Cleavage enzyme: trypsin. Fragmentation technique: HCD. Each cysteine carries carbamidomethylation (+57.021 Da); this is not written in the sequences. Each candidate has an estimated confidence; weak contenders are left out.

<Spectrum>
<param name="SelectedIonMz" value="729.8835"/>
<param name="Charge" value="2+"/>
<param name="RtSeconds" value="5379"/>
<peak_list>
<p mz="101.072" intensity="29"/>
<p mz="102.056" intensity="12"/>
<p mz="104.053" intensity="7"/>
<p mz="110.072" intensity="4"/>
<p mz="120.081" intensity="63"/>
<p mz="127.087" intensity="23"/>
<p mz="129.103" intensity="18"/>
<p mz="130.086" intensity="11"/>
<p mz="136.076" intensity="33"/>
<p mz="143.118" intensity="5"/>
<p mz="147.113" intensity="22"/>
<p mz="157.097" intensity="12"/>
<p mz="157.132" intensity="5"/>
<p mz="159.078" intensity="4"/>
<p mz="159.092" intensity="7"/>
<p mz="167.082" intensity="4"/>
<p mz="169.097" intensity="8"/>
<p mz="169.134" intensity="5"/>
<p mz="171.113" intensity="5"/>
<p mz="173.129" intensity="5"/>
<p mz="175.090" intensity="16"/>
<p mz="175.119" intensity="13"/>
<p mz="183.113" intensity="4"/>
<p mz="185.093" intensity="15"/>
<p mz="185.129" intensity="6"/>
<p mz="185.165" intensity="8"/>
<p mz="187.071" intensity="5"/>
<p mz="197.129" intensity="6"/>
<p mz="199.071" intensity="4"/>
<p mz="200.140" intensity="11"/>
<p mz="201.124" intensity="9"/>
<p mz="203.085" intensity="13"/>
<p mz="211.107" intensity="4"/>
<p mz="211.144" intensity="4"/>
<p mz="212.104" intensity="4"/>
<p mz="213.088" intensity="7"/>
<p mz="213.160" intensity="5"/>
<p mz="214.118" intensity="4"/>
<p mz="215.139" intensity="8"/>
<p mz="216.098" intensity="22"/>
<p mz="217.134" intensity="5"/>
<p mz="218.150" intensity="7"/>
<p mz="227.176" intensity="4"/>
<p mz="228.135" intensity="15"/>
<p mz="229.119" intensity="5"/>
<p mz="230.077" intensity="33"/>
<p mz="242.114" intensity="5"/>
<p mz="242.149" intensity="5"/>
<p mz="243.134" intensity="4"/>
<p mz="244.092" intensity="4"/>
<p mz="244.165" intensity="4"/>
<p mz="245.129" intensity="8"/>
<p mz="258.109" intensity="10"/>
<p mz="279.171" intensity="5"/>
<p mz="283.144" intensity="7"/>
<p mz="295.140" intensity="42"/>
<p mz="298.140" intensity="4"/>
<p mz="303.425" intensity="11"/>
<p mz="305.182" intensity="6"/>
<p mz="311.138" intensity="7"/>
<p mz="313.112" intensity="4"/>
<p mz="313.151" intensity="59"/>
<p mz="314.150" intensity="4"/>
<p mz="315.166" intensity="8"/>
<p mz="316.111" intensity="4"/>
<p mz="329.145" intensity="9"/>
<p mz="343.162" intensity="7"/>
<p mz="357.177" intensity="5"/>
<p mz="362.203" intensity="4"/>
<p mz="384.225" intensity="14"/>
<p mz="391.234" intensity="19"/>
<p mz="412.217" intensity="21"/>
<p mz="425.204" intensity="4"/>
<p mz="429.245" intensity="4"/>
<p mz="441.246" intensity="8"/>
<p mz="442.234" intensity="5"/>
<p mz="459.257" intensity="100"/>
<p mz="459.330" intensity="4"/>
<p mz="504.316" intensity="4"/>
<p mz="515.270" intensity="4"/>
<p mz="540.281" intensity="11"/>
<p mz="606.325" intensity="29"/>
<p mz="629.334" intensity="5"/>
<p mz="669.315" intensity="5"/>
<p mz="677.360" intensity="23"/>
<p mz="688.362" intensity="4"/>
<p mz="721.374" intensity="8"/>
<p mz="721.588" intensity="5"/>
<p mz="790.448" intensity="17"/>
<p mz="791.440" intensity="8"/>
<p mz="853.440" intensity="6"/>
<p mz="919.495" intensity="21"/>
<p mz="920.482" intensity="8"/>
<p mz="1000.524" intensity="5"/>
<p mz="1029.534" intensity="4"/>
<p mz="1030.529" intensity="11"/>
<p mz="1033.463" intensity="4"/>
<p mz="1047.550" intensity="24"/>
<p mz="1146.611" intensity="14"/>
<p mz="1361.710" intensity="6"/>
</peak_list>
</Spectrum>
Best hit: PSQVQELAFPGSAK (prob. 99%)
Modifications: none
Monoisotopic mass: 1457.7514 Da
Error: +0.7 ppm
Explained intensity: 67%
Bond coverage: 13 of 13
Precursor neutral mass: 1457.752 Da
Order taken from the database: none
Ion assignments:
101.072 → imm Q
102.056 → imm E
120.081 → imm F
129.103 → y1-H2O+
130.086 → y1-NH3+
147.113 → y1+
157.097 → a2+
157.132 → internal LA-CO
159.078 → internal SA
167.082 → b2-H2O+
185.093 → b2+
185.129 → internal LA
200.140 → y2-H2O+
201.124 → y2-NH3+
215.139 → internal EL-CO
216.098 → internal SQ
217.134 → internal FP-CO
218.150 → y2+
228.135 → internal QV
242.114 → internal PGS
243.134 → internal EL
245.129 → internal FP
258.109 → internal QE
295.140 → b3-H2O+
305.182 → y3+
313.151 → b3+
315.166 → internal SQV
357.177 → internal VQE
362.203 → y4+
384.225 → a4+
412.217 → b4+
441.246 → y5-H2O+
442.234 → y5-NH3+
459.257 → y5+
515.270 → y10-H2O++
540.281 → b5+
606.325 → y6+
629.334 → y12-NH3++
669.315 → b6+
677.360 → y7+
721.374 → prec-NH3++
790.448 → y8+
853.440 → b8+
919.495 → y9+
1000.524 → b9+
1029.534 → y10-H2O+
1030.529 → y10-NH3+
1047.550 → y10+
1146.611 → y11+
1361.710 → y13+